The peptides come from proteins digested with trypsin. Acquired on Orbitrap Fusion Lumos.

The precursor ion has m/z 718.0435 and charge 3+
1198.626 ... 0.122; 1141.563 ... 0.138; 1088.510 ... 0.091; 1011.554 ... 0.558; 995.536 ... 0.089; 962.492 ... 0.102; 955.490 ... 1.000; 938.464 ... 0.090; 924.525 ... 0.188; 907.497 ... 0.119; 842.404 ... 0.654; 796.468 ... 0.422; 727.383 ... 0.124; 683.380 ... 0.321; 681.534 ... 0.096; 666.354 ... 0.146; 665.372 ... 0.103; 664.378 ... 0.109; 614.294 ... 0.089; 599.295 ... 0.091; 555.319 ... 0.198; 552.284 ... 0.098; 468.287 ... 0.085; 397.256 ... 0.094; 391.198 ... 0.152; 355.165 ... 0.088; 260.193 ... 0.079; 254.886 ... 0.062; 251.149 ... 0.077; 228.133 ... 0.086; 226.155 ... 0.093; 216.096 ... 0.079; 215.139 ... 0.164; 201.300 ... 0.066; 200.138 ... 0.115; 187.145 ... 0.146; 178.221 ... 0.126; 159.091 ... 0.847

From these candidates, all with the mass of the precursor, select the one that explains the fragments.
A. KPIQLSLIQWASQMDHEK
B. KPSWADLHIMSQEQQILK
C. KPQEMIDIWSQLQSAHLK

Which one? C, KPQEMIDIWSQLQSAHLK.

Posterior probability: 99%
Annotated peaks: 159.091 is imm. W, 216.096 is SQ internal, 226.155 is b2+, 251.149 is HL internal, 260.193 is y2+, 397.256 is y3+, 468.287 is y4+, 555.319 is y5+, 614.294 is b5+, 665.372 is y6-H2O+, 666.354 is y6-NH3+, 683.380 is y6+, 727.383 is b6+, 796.468 is y7+, 842.404 is b7+, 907.497 is y8-NH3+, 924.525 is y8+, 938.464 is b8-NH3+, 955.490 is b8+, 1011.554 is y9+, 1141.563 is b9+